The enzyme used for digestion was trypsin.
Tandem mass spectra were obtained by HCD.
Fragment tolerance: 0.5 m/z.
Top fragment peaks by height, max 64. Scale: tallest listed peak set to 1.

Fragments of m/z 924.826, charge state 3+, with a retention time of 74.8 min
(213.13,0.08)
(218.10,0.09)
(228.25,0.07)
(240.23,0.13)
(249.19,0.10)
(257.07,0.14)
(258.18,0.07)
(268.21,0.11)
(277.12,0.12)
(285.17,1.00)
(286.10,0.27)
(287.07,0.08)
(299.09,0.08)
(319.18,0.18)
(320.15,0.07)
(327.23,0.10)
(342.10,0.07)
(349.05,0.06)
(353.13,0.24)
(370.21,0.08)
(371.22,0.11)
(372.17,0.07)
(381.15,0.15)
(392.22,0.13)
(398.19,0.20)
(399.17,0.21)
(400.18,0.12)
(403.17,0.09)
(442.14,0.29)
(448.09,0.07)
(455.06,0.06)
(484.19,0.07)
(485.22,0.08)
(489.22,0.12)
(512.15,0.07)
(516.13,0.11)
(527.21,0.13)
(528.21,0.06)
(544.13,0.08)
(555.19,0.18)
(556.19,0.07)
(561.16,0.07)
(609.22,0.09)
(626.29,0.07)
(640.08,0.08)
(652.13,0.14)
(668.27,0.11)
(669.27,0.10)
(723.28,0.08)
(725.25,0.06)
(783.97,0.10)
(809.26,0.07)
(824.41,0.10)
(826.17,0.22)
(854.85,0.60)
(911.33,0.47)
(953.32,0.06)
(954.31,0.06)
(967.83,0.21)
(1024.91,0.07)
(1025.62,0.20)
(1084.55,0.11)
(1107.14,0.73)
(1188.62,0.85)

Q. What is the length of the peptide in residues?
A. Length: 25 residues.

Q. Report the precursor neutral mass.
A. Mass (neutral) 2771.456 Da, computed as (m/z − 1.00728) × 3.

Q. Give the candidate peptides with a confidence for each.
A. ANVLYYDIIGPLIDKMETAYGLTAK [very strong]

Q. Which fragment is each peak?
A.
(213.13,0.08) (?)
(218.10,0.09) (y2+)
(228.25,0.07) (?)
(240.23,0.13) (?)
(249.19,0.10) (?)
(257.07,0.14) (a3+)
(258.18,0.07) (?)
(268.21,0.11) (?)
(277.12,0.12) (?)
(285.17,1.00) (b3+)
(286.10,0.27) (?)
(287.07,0.08) (?)
(299.09,0.08) (?)
(319.18,0.18) (y3+)
(320.15,0.07) (?)
(327.23,0.10) (?)
(342.10,0.07) (?)
(349.05,0.06) (?)
(353.13,0.24) (?)
(370.21,0.08) (a4+)
(371.22,0.11) (?)
(372.17,0.07) (?)
(381.15,0.15) (b4-NH3+)
(392.22,0.13) (?)
(398.19,0.20) (b4+)
(399.17,0.21) (?)
(400.18,0.12) (?)
(403.17,0.09) (?)
(442.14,0.29) (?)
(448.09,0.07) (?)
(455.06,0.06) (?)
(484.19,0.07) (?)
(485.22,0.08) (?)
(489.22,0.12) (y5+)
(512.15,0.07) (?)
(516.13,0.11) (?)
(527.21,0.13) (?)
(528.21,0.06) (?)
(544.13,0.08) (?)
(555.19,0.18) (?)
(556.19,0.07) (?)
(561.16,0.07) (b5+)
(609.22,0.09) (?)
(626.29,0.07) (?)
(640.08,0.08) (?)
(652.13,0.14) (?)
(668.27,0.11) (?)
(669.27,0.10) (?)
(723.28,0.08) (?)
(725.25,0.06) (?)
(783.97,0.10) (?)
(809.26,0.07) (?)
(824.41,0.10) (y8+)
(826.17,0.22) (y15++)
(854.85,0.60) (y16++)
(911.33,0.47) (y17++)
(953.32,0.06) (y9+)
(954.31,0.06) (?)
(967.83,0.21) (y18++)
(1024.91,0.07) (y19++)
(1025.62,0.20) (b18++)
(1084.55,0.11) (y10+)
(1107.14,0.73) (?)
(1188.62,0.85) (?)